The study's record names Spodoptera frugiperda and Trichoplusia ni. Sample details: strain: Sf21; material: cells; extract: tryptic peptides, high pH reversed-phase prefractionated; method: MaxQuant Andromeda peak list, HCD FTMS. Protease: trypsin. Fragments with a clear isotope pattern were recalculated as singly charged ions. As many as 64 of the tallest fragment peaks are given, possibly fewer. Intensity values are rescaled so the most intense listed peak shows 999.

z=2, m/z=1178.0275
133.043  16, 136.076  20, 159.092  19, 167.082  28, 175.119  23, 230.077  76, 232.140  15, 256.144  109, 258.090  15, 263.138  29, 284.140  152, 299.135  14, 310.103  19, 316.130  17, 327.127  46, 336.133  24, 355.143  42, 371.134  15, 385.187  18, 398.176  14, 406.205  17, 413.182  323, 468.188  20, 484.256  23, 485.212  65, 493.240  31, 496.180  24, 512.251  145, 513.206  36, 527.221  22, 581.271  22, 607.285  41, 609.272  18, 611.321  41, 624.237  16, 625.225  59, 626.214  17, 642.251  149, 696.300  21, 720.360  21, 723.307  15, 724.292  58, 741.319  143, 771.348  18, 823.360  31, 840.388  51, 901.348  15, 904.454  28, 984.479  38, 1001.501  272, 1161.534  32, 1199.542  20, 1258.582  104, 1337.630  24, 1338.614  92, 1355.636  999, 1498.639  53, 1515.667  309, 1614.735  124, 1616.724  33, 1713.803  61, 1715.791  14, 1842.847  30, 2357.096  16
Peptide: DNPWEVVC[+57.0215]PPC[+57.0215]PPSINSSSGR (0.99)
PTMs: carbamidomethylation on C8 and carbamidomethylation on C11; Theoretical neutral mass: 2354.0420 Da; Precursor mass error: -0.6 ppm; Bond coverage: 17 of 20; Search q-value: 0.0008; Neutral mass: 2354.040 Da; Order not fixed by the main ion series: D1-N2, P13-S14
What each peak is:
* 175.119 = y1
* 232.140 = y2
* 406.205 = y4
* 493.240 = y5
* 607.285 = y6
* 720.360 = y7
* 904.454 = y9
* 1001.501 = y10
* 1161.534 = y11
* 581.271 = y11(2+)
* 1258.582 = y12
* 1355.636 = y13
* 1515.667 = y14
* 1614.735 = y15
* 1713.803 = y16
* 1842.847 = y17
* 230.077 = b2
* 327.127 = b3
* 513.206 = b4
* 642.251 = b5
* 741.319 = b6
* 840.388 = b7
* 984.479 = y10-NH3
* 1337.630 = y13-H2O
* 1338.614 = y13-NH3
* 1498.639 = y14-NH3
* 310.103 = b3-NH3
* 496.180 = b4-NH3
* 624.237 = b5-H2O
* 625.225 = b5-NH3
* 723.307 = b6-H2O
* 724.292 = b6-NH3
* 823.360 = b7-NH3
* 299.135 = a3
* 485.212 = a4
* 256.144 = internal PW-CO
* 258.090 = internal C[+57.0215]P
* 284.140 = internal PW
* 316.130 = internal WE
* 355.143 = internal C[+57.0215]PP
* 413.182 = internal PWE
* 512.251 = internal PWEV
* 527.221 = internal NPWE
* 611.321 = internal PWEVV
* 771.348 = internal PWEVVC[+57.0215]
* 133.043 = Imm-C(cam)
* 159.092 = Imm-W